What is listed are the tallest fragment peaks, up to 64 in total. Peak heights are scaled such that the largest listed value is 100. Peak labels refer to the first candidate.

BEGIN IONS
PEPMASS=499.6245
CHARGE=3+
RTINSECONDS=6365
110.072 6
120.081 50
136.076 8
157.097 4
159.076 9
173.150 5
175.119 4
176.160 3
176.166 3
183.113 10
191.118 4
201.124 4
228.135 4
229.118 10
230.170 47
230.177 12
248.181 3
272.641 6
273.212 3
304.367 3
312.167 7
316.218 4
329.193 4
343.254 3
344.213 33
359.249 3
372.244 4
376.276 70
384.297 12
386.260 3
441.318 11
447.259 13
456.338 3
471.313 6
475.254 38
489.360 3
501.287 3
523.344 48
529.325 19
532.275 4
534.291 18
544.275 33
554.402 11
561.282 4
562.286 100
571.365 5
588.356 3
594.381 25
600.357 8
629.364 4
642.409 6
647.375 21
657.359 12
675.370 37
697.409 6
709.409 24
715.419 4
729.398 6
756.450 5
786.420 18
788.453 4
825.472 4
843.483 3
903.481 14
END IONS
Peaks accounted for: 562.286 b3, 376.276 y1, 120.081 imm. F, 523.344 y2, 230.170 cleaved tag, 475.254 b2, 675.370 b4, 344.213 b1, 544.275 b3-H2O, 594.381 y3, 709.409 y4, 647.375 a4, 534.291 a3, 903.481 b6, 447.259 a2, 657.359 b4-H2O, 229.118 internal ID, 183.113 internal SI-H2O, 201.124 internal SI, 788.453 b5, 316.218 a1, 359.249 y1-NH3
Candidates, best first:
  (tmt)-NMSIIDAFK(tmt) 99%
Chemical formula: C62[13C]8H115N13[15N]2O18S; Calculated monoisotopic mass: 1495.8474 Da; Precursor error: +2.8 ppm; Cleavages seen: 8 of 8; Species: Homo sapiens; Precursor neutral mass: 1495.852 Da; Residues whose order the peaks leave open: none

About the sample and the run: Sample species: Homo sapiens. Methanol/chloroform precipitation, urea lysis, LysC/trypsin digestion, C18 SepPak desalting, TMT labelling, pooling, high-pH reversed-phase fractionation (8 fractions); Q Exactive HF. Conditions of this sample: run type: fraction series; material: cells; fraction: 6. Digestion of the proteins employed trypsin. Acquisition details: instrument Q Exactive HF, fragmentation HCD.